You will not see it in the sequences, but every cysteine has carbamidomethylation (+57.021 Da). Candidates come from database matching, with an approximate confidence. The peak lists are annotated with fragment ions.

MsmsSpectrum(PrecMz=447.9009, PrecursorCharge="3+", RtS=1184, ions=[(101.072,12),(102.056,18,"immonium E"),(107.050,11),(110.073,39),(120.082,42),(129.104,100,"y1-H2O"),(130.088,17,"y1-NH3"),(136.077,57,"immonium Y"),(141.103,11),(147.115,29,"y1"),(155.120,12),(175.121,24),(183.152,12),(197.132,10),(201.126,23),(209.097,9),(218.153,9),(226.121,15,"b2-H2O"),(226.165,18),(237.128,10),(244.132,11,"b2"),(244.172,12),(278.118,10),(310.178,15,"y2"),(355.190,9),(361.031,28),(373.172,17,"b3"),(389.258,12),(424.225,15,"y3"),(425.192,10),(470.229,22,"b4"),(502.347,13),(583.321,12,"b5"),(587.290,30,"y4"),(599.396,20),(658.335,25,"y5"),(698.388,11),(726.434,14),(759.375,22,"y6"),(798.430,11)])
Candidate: DKEPLTAYNYK - very high
Chemical formula: C61H92N14O20; Calculated monoisotopic mass: 1340.6612 Da; Matched intensity: 51%; Bond coverage: 9 of 10; Taxon: Homo sapiens; Measured neutral mass: 1340.681 Da

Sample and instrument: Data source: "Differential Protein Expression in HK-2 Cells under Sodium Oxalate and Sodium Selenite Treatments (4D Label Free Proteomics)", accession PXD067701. Source organism: Homo sapiens. Experimental condition: strain: HK-2; material: cells; treatment: sodium oxalate. The peptides come from proteins digested with trypsin. Instrument: Q Exactive (fragmentation by HCD).